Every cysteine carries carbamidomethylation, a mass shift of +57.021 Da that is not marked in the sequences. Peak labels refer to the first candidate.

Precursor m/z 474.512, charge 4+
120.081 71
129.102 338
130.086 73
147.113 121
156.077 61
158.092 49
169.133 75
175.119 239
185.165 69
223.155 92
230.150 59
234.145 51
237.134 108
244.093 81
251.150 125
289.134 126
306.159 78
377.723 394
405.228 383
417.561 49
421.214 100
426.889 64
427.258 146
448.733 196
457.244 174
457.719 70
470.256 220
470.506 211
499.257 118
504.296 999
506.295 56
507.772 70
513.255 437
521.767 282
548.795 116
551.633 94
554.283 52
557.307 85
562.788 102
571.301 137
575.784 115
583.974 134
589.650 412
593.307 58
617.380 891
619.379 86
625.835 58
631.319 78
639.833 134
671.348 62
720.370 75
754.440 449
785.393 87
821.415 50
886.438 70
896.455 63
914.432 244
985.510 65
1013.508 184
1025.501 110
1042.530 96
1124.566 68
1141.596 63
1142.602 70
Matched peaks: [(158.092, "y1-NH3"), (175.119, "y1"), (223.155, "int. HL-CO"), (237.134, "int. VH"), (244.093, "int. NE"), (251.150, "int. HL"), (289.134, "y2-NH3"), (306.159, "y2"), (377.723, "y6++"), (405.228, "y3"), (426.889, "b11+++"), (427.258, "y7++"), (448.733, "b8-NH3++"), (457.244, "b8++"), (470.256, "precursor-NH3++++"), (470.506, "precursor-NH3++++ isotope"), (504.296, "y4"), (513.255, "b9-NH3++"), (521.767, "b9++"), (548.795, "y9++"), (551.633, "y14+++"), (562.788, "b10-NH3++"), (571.301, "b10++"), (589.650, "y15+++"), (617.380, "y5"), (631.319, "b11-NH3++"), (639.833, "b11++"), (754.440, "y6"), (896.455, "b8-NH3"), (1025.501, "b9-NH3"), (1042.530, "b9"), (1124.566, "b10-NH3"), (1141.596, "b10"), (1142.602, "b10 isotope")]
Candidate peptides: {"KNERSALNEVHLVVMR": "confident, 99%"}
Elemental formula: C80H139N27O24S; Share of listed intensity explained: 72%

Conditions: The proteins underwent trypsin digestion. Which instrument and fragmentation? Orbitrap Exploris 480 and HCD.